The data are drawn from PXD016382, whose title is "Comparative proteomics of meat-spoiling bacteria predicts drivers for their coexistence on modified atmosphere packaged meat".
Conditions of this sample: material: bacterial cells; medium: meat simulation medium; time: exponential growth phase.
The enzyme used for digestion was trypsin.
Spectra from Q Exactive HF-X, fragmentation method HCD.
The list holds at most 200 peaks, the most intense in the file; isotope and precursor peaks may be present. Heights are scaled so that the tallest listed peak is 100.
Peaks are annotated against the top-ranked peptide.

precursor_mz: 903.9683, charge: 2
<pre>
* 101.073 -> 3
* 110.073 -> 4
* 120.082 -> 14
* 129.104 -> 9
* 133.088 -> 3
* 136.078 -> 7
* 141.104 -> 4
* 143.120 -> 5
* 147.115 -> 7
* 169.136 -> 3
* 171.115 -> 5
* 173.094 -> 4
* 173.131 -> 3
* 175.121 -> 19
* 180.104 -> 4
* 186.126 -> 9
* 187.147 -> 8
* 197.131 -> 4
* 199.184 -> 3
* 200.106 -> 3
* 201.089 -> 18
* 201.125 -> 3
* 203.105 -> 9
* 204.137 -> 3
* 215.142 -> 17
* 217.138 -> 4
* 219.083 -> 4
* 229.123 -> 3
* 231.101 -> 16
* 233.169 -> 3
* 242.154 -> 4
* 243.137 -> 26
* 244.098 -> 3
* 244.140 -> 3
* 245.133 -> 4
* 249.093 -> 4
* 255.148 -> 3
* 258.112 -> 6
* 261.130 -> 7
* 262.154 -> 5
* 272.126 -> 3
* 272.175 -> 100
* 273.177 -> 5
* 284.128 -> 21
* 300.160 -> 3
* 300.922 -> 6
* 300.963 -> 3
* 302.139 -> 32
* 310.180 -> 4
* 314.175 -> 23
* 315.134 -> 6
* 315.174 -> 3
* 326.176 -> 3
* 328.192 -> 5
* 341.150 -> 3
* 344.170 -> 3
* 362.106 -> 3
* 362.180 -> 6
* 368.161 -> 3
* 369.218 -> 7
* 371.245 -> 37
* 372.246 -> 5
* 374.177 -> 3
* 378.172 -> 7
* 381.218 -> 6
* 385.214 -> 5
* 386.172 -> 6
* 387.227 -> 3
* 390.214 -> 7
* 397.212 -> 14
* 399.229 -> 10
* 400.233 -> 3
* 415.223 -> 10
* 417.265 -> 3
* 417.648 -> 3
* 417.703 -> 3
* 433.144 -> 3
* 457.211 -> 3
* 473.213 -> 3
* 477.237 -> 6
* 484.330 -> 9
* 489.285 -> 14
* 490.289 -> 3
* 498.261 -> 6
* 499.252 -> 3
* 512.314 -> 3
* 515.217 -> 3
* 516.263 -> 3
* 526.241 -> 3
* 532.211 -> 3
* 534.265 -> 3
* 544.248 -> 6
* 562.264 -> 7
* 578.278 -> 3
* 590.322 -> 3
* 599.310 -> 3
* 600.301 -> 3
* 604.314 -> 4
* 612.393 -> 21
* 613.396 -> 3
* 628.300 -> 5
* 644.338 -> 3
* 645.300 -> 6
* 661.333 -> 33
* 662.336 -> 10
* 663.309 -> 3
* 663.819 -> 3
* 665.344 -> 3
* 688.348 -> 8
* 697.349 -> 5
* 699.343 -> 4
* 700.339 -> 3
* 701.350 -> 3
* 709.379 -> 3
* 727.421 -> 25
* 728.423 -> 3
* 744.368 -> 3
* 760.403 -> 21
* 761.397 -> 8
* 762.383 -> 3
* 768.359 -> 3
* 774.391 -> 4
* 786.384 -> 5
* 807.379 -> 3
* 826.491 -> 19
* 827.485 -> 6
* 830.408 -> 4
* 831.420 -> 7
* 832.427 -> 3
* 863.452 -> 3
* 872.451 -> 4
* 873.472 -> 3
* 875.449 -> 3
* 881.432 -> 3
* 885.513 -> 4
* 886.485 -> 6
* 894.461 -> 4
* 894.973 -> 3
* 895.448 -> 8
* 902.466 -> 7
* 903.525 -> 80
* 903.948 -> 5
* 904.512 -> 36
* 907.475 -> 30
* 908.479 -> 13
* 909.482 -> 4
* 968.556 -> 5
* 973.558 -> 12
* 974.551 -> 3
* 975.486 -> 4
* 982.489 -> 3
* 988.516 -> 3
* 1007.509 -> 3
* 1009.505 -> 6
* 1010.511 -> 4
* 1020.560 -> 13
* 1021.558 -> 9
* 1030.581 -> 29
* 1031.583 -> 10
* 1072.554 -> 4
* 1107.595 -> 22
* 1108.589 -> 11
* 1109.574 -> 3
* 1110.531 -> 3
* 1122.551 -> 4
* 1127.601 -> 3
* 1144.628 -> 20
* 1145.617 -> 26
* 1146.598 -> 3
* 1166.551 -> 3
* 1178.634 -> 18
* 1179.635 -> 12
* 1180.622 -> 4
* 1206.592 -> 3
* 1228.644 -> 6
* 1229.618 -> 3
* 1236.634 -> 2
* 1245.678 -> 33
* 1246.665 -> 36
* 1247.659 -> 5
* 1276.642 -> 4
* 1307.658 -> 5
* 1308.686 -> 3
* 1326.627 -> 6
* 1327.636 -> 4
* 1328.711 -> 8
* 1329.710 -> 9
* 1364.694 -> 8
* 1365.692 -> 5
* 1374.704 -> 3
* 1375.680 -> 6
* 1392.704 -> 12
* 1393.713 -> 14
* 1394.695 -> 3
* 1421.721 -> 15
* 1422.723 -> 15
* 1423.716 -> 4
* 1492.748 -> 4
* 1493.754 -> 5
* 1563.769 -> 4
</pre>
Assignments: 101.073 imm(Q), 120.082 imm(F), 169.136 internal-VP-CO, 173.094 a2+, 175.121 y1+, 187.147 internal-TL-CO, 197.131 internal-VP, 201.089 b2+, 203.105 internal-ET-CO, 215.142 internal-TL, 231.101 internal-ET, 242.154 internal-QI, 244.098 internal-DQ, 249.093 internal-M(ox)T, 255.148 y2-NH3+, 261.130 internal-LM(ox), 272.175 y2+, 273.177 y2+ iso1, 284.128 b3-H2O+, 302.139 b3+, 344.170 internal-TLM(ox)-H2O, 362.180 internal-TLM(ox), 371.245 y3+, 372.246 y3+ iso1, 387.227 a4+, 397.212 b4-H2O+, 415.223 b4+, 484.330 y4+, 498.261 b5-CH4SO+, 534.265 a5+, 544.248 b5-H2O+, 562.264 b5+, 599.310 b6-CH4SO+, 612.393 y5+, 613.396 y5+ iso1, 645.300 b6-H2O+, 663.309 b6+, 688.348 y12-NH3++, 727.421 y6+, 728.423 y6+ iso1, 826.491 y7+, 895.448 precursor-NH3++, 973.558 y8+, 1030.581 y9+, 1031.583 y9+ iso1, 1127.601 y10-NH3+, 1144.628 y10+, 1228.644 y11-NH3+, 1245.678 y11+, 1328.711 y12-CH4SO+, 1329.710 y12-CH4SO+ iso1, 1374.704 y12-H2O+, 1375.680 y12-NH3+, 1392.704 y12+, 1393.713 y12+ iso1
First choice: AETLM(ox)TNGFVDQIVPR (prob. 99%)
Calculated mass: 1805.8982 Da
Precursor mass error: +13.2 ppm
Backbone bonds with an ion: 14 of 15
Measured neutral mass: 1805.922 Da
Probably mixed in: IEAAGGEASLFVGDVQSR [z=2] - 243.137 b2+, 262.154 y2+, 314.175 b3+, 385.214 b4+, 390.214 y3+, 489.285 y4+, 604.314 y5+, 628.300 b7+, 661.333 y6+, 699.343 b8+, 760.403 y7+, 907.475 y8+, 1020.560 y9+, 1107.595 y10+, 1178.634 y11+, 1364.694 y13+, 1421.721 y14+